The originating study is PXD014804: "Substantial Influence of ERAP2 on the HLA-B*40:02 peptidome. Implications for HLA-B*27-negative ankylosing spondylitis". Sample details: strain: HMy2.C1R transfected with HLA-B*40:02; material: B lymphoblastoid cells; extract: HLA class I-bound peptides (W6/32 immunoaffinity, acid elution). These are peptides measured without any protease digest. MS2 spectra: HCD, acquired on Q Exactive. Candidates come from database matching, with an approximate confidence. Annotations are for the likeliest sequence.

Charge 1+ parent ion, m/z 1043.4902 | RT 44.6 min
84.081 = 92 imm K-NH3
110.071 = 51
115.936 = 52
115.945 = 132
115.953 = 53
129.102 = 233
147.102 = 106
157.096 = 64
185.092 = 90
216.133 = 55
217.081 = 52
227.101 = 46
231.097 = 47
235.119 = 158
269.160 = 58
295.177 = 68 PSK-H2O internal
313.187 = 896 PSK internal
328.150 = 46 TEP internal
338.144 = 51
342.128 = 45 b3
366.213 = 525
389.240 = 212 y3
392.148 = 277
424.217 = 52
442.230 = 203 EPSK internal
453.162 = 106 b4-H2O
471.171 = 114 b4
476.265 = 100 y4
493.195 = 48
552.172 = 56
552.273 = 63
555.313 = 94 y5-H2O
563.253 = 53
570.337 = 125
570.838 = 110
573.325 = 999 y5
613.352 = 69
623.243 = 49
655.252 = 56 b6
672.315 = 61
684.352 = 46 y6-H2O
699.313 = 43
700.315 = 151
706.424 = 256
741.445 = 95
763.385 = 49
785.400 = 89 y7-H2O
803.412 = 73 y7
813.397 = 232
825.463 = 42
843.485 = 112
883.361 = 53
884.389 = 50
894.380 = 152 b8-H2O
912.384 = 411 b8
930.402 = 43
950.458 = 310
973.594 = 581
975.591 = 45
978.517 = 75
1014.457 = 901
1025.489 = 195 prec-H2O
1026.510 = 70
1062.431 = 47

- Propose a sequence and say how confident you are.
  (-17.03)-QETEPSKEL (99%)

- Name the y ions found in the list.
  y3, y4, y5 and y7.

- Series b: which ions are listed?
  b3, b4, b6 and b8.

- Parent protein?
  Cell cycle progression protein 1 (CCPG1, Q9ULG6), residues 198 to 206.

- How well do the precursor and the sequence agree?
  Using the theoretical m/z of 1043.4891, one obtains an error of +1.0 ppm.